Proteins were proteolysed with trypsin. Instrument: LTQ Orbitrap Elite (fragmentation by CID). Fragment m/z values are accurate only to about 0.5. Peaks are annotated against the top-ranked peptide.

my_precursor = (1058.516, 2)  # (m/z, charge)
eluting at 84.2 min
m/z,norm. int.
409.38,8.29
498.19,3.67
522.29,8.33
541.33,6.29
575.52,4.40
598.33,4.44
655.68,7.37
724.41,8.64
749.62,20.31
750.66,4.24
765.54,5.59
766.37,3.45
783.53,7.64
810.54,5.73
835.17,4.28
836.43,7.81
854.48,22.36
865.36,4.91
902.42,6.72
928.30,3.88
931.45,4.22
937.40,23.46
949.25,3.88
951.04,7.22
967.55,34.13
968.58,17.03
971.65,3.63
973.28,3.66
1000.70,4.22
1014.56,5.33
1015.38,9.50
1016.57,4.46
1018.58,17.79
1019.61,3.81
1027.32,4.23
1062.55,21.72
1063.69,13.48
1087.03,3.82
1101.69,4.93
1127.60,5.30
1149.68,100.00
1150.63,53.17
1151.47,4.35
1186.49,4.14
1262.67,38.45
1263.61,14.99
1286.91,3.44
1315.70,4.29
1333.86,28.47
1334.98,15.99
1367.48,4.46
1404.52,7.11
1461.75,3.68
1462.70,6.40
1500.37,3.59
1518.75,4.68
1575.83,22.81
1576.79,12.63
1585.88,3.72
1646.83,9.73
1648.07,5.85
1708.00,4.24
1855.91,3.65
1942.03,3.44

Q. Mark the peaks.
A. 409.38 = y3+ +FSR; 522.29 = y4+ +L; 749.62 = y6+ +QV; 1062.55 = y9+ +PTD; 1149.68 = y10+ +S; 1262.67 = y11+ +L; 1333.86 = y12+ +A; 1461.75 = y14+ +GA; 1518.75 = y15+ +G; 1575.83 = y16+ +G; 1646.83 = y17+ +A; 937.40 = y19++ +PE; 541.33 = b6+; 598.33 = b7+ +G; 783.53 = b10+ +GGA; 854.48 = b11+ +A; 967.55 = b12+ +L; 1708.00 = b19+; 1942.03 = b21+ +FS; 1315.70 = y12-H2O+; 1855.91 = y19-NH3+; 765.54 = b10-H2O+; 836.43 = b11-H2O+; 750.66 = y6+ M+1; 766.37 = b10-H2O+ M+1; 968.58 = b12+ M+1; 1063.69 = y9+ M+1; 1150.63 = y10+ M+1; 1263.61 = y11+ M+1; 1334.98 = y12+ M+1

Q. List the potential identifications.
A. AGDPEAGGGAALSPTDQVLFSR (0.99)

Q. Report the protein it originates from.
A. Endoplasmic reticulum transmembrane protein (CFC21_098942, A0A9R1LXW0, Triticum aestivum), residues 71 to 92; the same sequence is also encoded elsewhere (other genes: 2).

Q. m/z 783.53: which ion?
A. Identity of m/z 783.53: b10+ - the first 10 residues (AGDPEAGGGA), charge 1+.

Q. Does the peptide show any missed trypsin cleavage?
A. No site was missed.

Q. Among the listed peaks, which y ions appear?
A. y3, y4, y6, y9, y10, y11, y12, y14, y15, y16, y17 and y19.